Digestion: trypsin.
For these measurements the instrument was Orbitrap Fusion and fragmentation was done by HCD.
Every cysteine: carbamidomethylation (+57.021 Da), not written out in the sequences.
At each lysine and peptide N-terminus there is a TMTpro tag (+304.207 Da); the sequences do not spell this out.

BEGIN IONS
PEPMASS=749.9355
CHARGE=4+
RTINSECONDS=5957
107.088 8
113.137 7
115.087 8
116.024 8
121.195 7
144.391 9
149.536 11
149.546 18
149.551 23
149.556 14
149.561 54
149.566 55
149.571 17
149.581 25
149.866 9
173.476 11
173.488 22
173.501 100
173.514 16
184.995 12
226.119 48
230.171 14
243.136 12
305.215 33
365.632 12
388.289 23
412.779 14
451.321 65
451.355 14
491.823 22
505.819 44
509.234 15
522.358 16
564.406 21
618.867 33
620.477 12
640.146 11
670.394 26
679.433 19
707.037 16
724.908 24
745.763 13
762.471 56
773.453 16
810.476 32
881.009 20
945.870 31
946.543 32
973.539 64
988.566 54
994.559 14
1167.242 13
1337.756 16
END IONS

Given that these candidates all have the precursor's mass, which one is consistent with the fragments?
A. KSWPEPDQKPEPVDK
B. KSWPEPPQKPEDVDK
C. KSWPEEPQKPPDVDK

Choice A, KSWPEPDQKPEPVDK. Matched b and y ions stand at 10 for A, 5 for B and 5 for C.

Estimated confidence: near certain, 99%
Annotated peaks: 451.321 y1, 762.471 y4, 988.566 y6, 505.819 b3^2+, 305.215 intact tag, 618.867 b5^2+, 670.394 b9^3+, 724.908 b7^2+, 881.009 y10^2+, 773.453 int(PDQK), 412.779 b2^2+, 745.763 b11^3+